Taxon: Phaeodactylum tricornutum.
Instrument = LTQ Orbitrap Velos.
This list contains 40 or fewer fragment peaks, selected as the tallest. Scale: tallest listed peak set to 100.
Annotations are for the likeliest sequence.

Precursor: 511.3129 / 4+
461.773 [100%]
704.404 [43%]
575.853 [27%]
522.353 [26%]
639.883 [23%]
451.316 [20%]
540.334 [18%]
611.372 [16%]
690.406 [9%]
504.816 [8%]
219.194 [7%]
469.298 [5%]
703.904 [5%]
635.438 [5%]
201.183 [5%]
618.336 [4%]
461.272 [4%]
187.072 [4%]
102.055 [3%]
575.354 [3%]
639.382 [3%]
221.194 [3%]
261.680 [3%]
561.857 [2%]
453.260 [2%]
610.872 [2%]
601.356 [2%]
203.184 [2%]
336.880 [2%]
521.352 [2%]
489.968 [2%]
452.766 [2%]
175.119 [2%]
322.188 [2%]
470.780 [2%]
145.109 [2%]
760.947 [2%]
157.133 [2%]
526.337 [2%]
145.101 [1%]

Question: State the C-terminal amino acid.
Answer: K (lysine).

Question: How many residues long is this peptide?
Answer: Number of residues: 12.

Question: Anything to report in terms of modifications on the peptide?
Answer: Yes. The peptide carries the following: an iTRAQ 8-plex tag on the N-terminus, an iTRAQ 8-plex tag on K1 and an iTRAQ 8-plex tag on K12.

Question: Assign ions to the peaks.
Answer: 451.32 y1 +K(itraq8), 522.35 y2 +A, 261.68 y2^2, 635.44 y3 +L, 469.30 b3^2 +(itraq8)-K(itraq8)AE, 504.82 b4^2 +A, 540.33 b5^2 +A, 575.85 b6^2 +A, 611.37 b7^2 +A, 639.88 b8^2 +G, 704.40 b9^2 +E, 760.95 b10^2 +L, 187.07 internal GE, 102.06 imm E

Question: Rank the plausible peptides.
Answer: (itraq8)-K(itraq8)AEAAAAGELAK(itraq8)
Reliability: firm